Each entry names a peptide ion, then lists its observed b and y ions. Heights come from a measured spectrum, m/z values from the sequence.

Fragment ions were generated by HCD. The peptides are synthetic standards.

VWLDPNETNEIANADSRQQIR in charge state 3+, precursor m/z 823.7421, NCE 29
175.119: 2 <y1>; 286.155: 34 <b2>; 394.230: 2 <y6^2>; 399.239: 3 <b3>; 514.266: 4 <b4>; 579.802: 1 <y10^2>
636.344: 2 <y11^2>; 757.887: 2 <y13^2>; 787.453: 4 <y6>; 808.411: 7 <y14^2>; 872.932: 3 <y15^2>; 929.954: 4 <y16^2>
978.480: 100 <y17^2>; 1027.482: 3 <b18^2>; 1035.994: 33 <y18^2>; 1092.536: 40 <y19^2>; 1185.575: 2 <y20^2>

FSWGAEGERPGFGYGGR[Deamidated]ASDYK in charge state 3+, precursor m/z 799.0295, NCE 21
235.108: 20 <b2>; 310.176: 18 <y2>; 478.208: 9 <b4>; 510.730: 6 <b9^2>; 549.246: 8 <b5>; 583.272: 8 <y5>
661.302: 8 <b12^2>; 678.288: 11 <b6>; 688.318: 25 <y13^2>; 766.368: 28 <y14^2>; 771.344: 11 <b14^2>; 830.889: 11 <y15^2>
854.400: 11 <y8>; 859.400: 78 <y16^2>; 923.921: 62 <y17^2>; 959.440: 40 <y18^2>; 987.951: 100 <y19^2>; 1080.990: 49 <y20^2>
1124.506: 8 <y21^2>; 1124.988: 26 <b21^2>

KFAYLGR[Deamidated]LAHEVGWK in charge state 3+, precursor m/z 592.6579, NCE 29
147.113: 70 <y1>; 276.171: 19 <b2>; 378.195: 48 <y6^2>; 390.214: 19 <y3>; 413.714: 22 <y7^2>; 470.256: 100 <y8^2>
489.282: 19 <y4>; 510.271: 22 <b4>; 577.309: 48 <y10^2>; 618.325: 22 <y5>; 623.355: 19 <b5>; 633.851: 44 <y11^2>
680.377: 15 <b6>; 693.880: 52 <b12^2>; 715.383: 48 <y12^2>; 722.391: 22 <b13^2>; 750.902: 85 <y13^2>; 755.383: 100 <y6>
824.436: 96 <y14^2>; 826.421: 81 <y7>; 939.505: 70 <y8>

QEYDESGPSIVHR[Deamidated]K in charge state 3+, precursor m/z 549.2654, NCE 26
147.113: 24 <y1>; 221.132: 3 <y3^2>; 258.108: 21 <b2>; 270.666: 8 <y4^2>; 304.198: 14 <y2>; 327.208: 6 <y5^2>
419.251: 55 <y7^2>; 421.172: 4 <b3>; 441.257: 32 <y3>; 447.761: 58 <y8^2>; 491.277: 89 <y9^2>; 540.325: 45 <y4>
555.799: 59 <y10^2>; 613.312: 100 <y11^2>; 653.409: 15 <y5>; 665.241: 4 <b5>; 694.844: 82 <y12^2>; 740.441: 17 <y6>
750.342: 5 <b13^2>; 752.273: 2 <b6>; 759.365: 8 <y13^2>; 809.295: 5 <b7>; 837.494: 14 <y7>; 894.516: 8 <y8>
981.548: 4 <y9>; 993.380: 3 <b9>

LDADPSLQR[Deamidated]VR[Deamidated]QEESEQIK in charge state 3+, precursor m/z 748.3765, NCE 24
147.113: 24 <y1>; 229.118: 62 <b2>; 260.197: 6 <y2>; 300.155: 20 <b3>; 388.255: 4 <y3>; 415.182: 100 <b4>
495.741: 17 <y8^2>; 517.298: 4 <y4>; 548.785: 13 <b10^2>; 574.283: 38 <y9^2>; 599.267: 5 <b6>; 604.330: 24 <y5>
623.817: 12 <y10^2>; 702.360: 21 <y11^2>; 712.351: 44 <b7>; 733.373: 36 <y6>; 766.389: 23 <y12^2>; 840.410: 30 <b8>
862.415: 48 <y7>; 914.974: 85 <y15^2>; 972.487: 17 <y16^2>; 990.474: 66 <y8>; 997.495: 16 <b9>; 1008.006: 21 <y17^2>
1049.008: 5 <b18^2>; 1065.519: 5 <y18^2>; 1096.563: 19 <b10>; 1147.559: 18 <y9>

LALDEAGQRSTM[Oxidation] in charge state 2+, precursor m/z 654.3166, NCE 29
166.053: 27 <y1>; 185.128: 82 <b2>; 267.101: 12 <y2>; 298.213: 13 <b3>; 413.239: 21 <b4>; 448.201: 3 <y8^2>
510.234: 22 <y4>; 542.282: 8 <b5>; 562.256: 23 <y10^2>; 597.775: 4 <y11^2>; 613.319: 9 <b6>; 638.293: 18 <y5>
695.314: 100 <y6>; 766.351: 74 <y7>; 895.394: 50 <y8>; 954.500: 10 <b9>; 1010.421: 93 <y9>; 1041.532: 10 <b10>
1123.505: 45 <y10>; 1142.580: 12 <b11>; 1194.542: 13 <y11>

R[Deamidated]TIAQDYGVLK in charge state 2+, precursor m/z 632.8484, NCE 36
147.113: 19 <y1>; 259.140: 10 <b2>; 260.197: 36 <y2>; 359.265: 9 <y3>; 372.224: 4 <b3>; 411.721: 2 <y7^2>
416.287: 29 <y4>; 443.261: 2 <b4>; 447.240: 2 <y8^2>; 579.350: 47 <y5>; 694.377: 35 <y6>; 822.436: 34 <y7>
893.473: 100 <y8>; 1006.557: 28 <y9>; 1107.604: 7 <y10>

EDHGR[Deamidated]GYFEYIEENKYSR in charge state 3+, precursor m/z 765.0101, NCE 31
175.119: 10 <y1>; 262.151: 4 <y2>; 382.136: 18 <b3>; 425.214: 22 <y3>; 439.157: 3 <b4>; 463.222: 15 <y7^2>
519.764: 19 <y8^2>; 546.723: 12 <b9^2>; 553.309: 6 <y4>; 601.296: 23 <y9^2>; 628.254: 10 <b10^2>; 665.817: 3 <y10^2>
667.352: 26 <y5>; 739.352: 27 <y11^2>; 796.395: 37 <y6>; 816.327: 5 <b7>; 849.394: 49 <y13^2>; 925.437: 100 <y7>
956.447: 14 <y15^2>; 963.396: 5 <b8>; 1038.521: 43 <y8>; 1092.438: 28 <b9>; 1201.585: 23 <y9>; 1255.501: 12 <b10>
1330.627: 13 <y10>

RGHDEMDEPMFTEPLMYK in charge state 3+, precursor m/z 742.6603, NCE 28
147.113: 5 <y1>; 233.611: 3 <b4^2>; 298.133: 17 <b5^2>; 310.176: 12 <y2>; 351.189: 5 <b3>; 363.653: 2 <b6^2>
421.167: 67 <b7^2>; 441.217: 7 <y3>; 466.216: 12 <b4>; 485.688: 38 <b8^2>; 534.214: 100 <b9^2>; 595.258: 14 <b5>
599.734: 14 <b10^2>; 628.806: 36 <y10^2>; 651.353: 49 <y5>; 673.269: 6 <b11^2>; 723.792: 2 <b12^2>; 726.299: 15 <b6>
780.396: 15 <y6>; 836.840: 2 <b14^2>; 841.326: 35 <b7>; 881.444: 44 <y7>; 970.368: 74 <b8>; 1028.512: 55 <y8>
1159.553: 17 <y9>; 1198.462: 24 <b10>; 1256.605: 22 <y10>; 1345.530: 4 <b11>

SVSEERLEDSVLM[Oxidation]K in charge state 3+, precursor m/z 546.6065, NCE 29
147.113: 1 <y1>; 187.108: 11 <b2>; 294.148: 3 <y2>; 407.232: 2 <y3>; 553.797: 2 <y9^2>; 593.333: 3 <y5>
618.319: 6 <y10^2>; 682.840: 5 <y11^2>; 708.360: 2 <y6>; 726.356: 100 <y12^2>; 775.890: 1 <y13^2>; 1045.480: 3 <b9>

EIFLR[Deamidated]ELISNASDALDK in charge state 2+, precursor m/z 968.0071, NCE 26
243.134: 6 <b2>; 262.140: 14 <y2>; 375.224: 10 <y3>; 390.202: 24 <b3>; 503.286: 16 <b4>; 648.320: 8 <y6>
719.357: 18 <y7>; 789.414: 8 <b6>; 833.400: 37 <y8>; 902.498: 8 <b7>; 920.432: 100 <y9>; 1015.582: 6 <b8>
1033.516: 53 <y10>; 1146.600: 32 <y11>; 1275.643: 61 <y12>; 1432.728: 8 <y13>

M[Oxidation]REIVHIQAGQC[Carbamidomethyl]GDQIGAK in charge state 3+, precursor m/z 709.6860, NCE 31
147.113: 8 <y1>; 275.171: 30 <y3>; 388.255: 7 <y4>; 391.703: 87 <b6^2>; 448.245: 19 <b7^2>; 512.274: 62 <b8^2>
516.314: 10 <y5>; 547.792: 25 <b9^2>; 616.788: 7 <y12^2>; 640.332: 9 <b11^2>; 645.339: 51 <b5>; 673.330: 7 <y13^2>
688.362: 100 <y7>; 782.398: 27 <b6>; 806.372: 11 <b14^2>; 848.393: 25 <y8>; 870.401: 22 <b15^2>; 895.482: 10 <b7>
1033.473: 41 <y10>; 1104.510: 43 <y11>; 1232.569: 29 <y12>

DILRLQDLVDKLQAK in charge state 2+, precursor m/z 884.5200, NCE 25
147.113: 5 <y1>; 229.118: 5 <b2>; 346.208: 24 <y3>; 459.293: 19 <y4>; 498.303: 7 <b4>; 587.388: 86 <y5>
702.414: 6 <y6>; 711.919: 11 <b12^2>; 775.949: 61 <b13^2>; 811.467: 66 <b14^2>; 827.007: 54 <y14^2>; 854.473: 79 <b7>
914.567: 66 <y8>; 967.557: 12 <b8>; 1066.625: 25 <b9>; 1181.652: 100 <b10>; 1309.747: 10 <b11>; 1422.832: 19 <b12>